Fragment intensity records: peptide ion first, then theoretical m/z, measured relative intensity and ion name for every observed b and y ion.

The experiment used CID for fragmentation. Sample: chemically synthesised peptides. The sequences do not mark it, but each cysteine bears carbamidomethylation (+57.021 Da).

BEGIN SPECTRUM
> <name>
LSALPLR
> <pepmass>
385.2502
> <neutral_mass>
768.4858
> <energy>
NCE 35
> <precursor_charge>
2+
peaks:
175.119:200 y1
201.123:430 b2
272.160:210 b3
285.192:20 y5++
328.708:30 y6++
498.340:210 y4
569.377:1000 y5
656.409:220 y6
END SPECTRUM

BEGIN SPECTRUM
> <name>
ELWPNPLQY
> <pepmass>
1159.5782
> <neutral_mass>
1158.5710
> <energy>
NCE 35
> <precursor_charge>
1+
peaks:
429.213:10 b3
520.277:270 y4
634.320:20 y5
640.309:30 b5
731.372:1000 y6
737.362:10 b6
850.446:120 b7
917.452:430 y7
978.504:330 b8
END SPECTRUM

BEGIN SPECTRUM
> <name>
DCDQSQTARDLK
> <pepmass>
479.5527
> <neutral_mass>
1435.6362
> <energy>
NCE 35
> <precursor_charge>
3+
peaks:
147.113:10 y1
260.197:380 y2
276.065:180 b2
352.208:40 y6++
391.092:50 b3
416.238:40 y7++
459.754:190 y8++
519.150:30 b4
523.783:280 y9++
531.325:30 y4
581.297:1000 y10++
589.231:680 b10++
606.182:10 b5
661.312:30 y11++
END SPECTRUM

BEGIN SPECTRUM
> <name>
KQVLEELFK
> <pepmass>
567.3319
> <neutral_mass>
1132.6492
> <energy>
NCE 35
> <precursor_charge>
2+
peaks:
257.161:40 b2
294.181:100 y2
356.229:60 b3
389.721:20 y6++
407.265:140 y3
469.313:50 b4
494.279:240 b8++
503.284:20 y8++
536.308:180 y4
598.356:90 b5
665.350:150 y5
727.398:110 b6
778.435:380 y6
840.483:140 b7
877.503:820 y7
987.551:260 b8
1005.562:1000 y8
END SPECTRUM

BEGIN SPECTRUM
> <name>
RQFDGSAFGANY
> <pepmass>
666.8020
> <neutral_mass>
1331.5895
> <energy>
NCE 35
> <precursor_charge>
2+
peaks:
285.167:12 b2
296.124:329 y2
367.161:35 y3
381.680:94 b7++
424.183:82 y4
432.235:47 b3
455.214:35 b8++
483.725:59 b9++
519.244:235 b10++
547.262:82 b4
571.251:200 y5
576.265:624 b11++
604.284:59 b5
642.288:71 y6
691.316:71 b6
729.320:71 y7
762.353:282 b7
786.342:282 y8
901.369:12 y9
909.421:400 b8
966.443:106 b9
1037.480:1000 b10
1151.523:118 b11
END SPECTRUM

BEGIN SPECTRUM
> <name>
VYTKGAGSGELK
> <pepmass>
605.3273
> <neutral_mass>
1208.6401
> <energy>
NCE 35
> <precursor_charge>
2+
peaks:
260.197:170 y2
263.139:90 b2
310.674:10 b6++
364.187:80 b3
423.738:90 y9++
446.261:20 y4
474.261:640 y10++
475.733:50 b10++
492.282:40 b4
532.275:50 b11++
533.293:60 y5
549.303:50 b5
555.793:290 y11++
590.314:170 y6
620.340:60 b6
661.352:120 y7
677.362:20 b7
718.373:1000 y8
764.394:30 b8
821.415:10 b9
846.468:180 y9
947.516:320 y10
950.458:240 b10
1063.542:120 b11
END SPECTRUM

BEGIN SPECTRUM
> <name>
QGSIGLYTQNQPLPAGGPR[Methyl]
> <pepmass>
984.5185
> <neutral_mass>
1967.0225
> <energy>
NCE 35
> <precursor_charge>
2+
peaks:
343.209:20 y3
400.230:110 y4
471.267:10 y5
556.309:20 b6
568.320:850 y6
681.404:40 y7
706.868:30 y13++
719.372:20 b7
763.410:20 y14++
778.457:1000 y8
791.920:100 y15++
820.420:20 b8
848.462:80 y16++
891.979:70 y17++
906.516:180 y9
920.489:30 y18++
948.479:40 b9
1020.559:260 y10
1062.521:50 b10
1148.617:130 y11
1190.580:160 b11
1249.665:370 y12
1287.633:10 b12
1400.717:230 b13
1412.728:250 y13
1525.812:30 y14
1568.807:30 b15
1582.834:100 y15
1625.828:10 b16
1682.850:10 b17
END SPECTRUM

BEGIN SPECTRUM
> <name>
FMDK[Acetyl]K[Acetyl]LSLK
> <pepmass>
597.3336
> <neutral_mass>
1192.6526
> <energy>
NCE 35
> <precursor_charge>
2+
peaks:
260.197:50 y2
279.116:110 b2
347.229:280 y3
394.143:60 b3
458.279:180 y7++
460.313:190 y4
524.281:210 b8++
564.249:70 b4
630.419:230 y5
734.354:100 b5
800.524:160 y6
847.438:200 b6
915.551:1000 y7
934.470:60 b7
1046.591:50 y8
1047.554:90 b8
END SPECTRUM